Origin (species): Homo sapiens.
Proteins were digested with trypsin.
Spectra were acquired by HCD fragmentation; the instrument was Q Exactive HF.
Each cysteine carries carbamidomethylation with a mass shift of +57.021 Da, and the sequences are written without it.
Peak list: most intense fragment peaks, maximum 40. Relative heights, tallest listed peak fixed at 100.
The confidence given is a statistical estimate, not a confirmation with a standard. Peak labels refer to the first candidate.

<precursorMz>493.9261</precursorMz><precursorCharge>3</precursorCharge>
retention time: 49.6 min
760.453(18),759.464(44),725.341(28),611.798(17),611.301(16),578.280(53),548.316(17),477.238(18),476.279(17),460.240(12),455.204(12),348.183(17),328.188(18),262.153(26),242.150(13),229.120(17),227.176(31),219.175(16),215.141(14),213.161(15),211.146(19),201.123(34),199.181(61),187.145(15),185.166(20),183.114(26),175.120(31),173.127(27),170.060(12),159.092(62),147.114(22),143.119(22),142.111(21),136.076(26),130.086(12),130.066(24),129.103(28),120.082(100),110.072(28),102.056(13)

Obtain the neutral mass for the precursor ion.
Computed: 1478.756 Da. Method: (m/z − 1.00728) × 3.

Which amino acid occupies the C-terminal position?
K = lysine.

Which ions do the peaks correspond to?
102.06 -> a1+, 120.08 -> immonium F, 129.10 -> y1-H2O+, 130.09 -> y1-NH3+, 147.11 -> y1+, 159.09 -> immonium W, 201.12 -> a2+, 229.12 -> b2+, 328.19 -> b3+, 348.18 -> y3+, 477.24 -> y4+, 578.28 -> y5+, 725.34 -> y6+

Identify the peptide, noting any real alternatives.
EVVLQWFTENSK
Confidence in the match: 0.99
Other candidates: none found